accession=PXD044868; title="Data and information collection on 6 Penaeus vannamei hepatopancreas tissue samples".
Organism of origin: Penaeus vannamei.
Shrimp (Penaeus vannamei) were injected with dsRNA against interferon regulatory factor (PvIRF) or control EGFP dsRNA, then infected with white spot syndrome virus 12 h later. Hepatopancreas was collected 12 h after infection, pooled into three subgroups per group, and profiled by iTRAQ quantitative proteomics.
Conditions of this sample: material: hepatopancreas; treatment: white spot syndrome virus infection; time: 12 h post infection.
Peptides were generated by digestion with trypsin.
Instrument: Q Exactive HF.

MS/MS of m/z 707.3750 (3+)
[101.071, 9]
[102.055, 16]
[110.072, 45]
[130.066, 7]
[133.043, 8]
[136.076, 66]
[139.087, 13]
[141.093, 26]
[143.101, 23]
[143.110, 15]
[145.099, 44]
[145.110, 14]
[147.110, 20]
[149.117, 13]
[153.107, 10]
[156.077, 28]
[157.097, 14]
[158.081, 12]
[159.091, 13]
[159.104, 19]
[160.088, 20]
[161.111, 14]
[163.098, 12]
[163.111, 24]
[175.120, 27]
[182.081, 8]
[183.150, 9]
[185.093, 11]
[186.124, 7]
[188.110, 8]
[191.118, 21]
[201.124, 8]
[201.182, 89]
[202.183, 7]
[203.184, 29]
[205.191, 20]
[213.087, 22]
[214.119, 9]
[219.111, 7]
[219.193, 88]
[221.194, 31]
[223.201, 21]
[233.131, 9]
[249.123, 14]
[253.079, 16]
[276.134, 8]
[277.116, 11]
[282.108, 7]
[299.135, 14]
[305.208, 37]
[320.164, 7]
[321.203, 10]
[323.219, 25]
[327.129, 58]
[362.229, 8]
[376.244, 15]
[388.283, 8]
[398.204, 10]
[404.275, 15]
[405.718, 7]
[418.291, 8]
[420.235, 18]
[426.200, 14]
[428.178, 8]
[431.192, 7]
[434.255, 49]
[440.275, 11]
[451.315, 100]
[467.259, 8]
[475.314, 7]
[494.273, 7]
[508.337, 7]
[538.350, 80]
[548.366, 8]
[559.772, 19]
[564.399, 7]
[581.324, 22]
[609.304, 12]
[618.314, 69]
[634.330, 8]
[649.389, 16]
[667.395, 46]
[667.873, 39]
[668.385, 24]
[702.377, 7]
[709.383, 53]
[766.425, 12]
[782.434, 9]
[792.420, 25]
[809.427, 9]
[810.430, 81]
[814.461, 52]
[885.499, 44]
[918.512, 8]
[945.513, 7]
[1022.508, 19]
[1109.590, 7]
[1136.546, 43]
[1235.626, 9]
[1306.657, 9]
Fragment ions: Imm-Q (101.071); Imm-E (102.055); int(PDN) (327.129); int(PDNV) (426.200); int(TPDN) (428.178); b1 (434.255); y1 (451.315); y2 (538.350); b2 (581.324); y3 (667.395); b3 (709.383); a4 (782.434); b4-H2O (792.420); b4 (810.430); y4 (814.461); y5 (885.499); b6 (1022.508); b7 (1136.546); b8 (1235.626); b9 (1306.657)
Top hit: [+304.2054]-EFQTPDNVAFESK[+304.2054] [99%]
Chemical formula: C81[13C]14H146N22[15N]2O30; Calculated mass: 2119.1047 Da; Precursor mass error: -0.7 ppm; Explained intensity: 34%; Bond coverage: 11 of 12; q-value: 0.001; Measured neutral mass: 2119.103 Da; Stretches of unproven order: P5-D6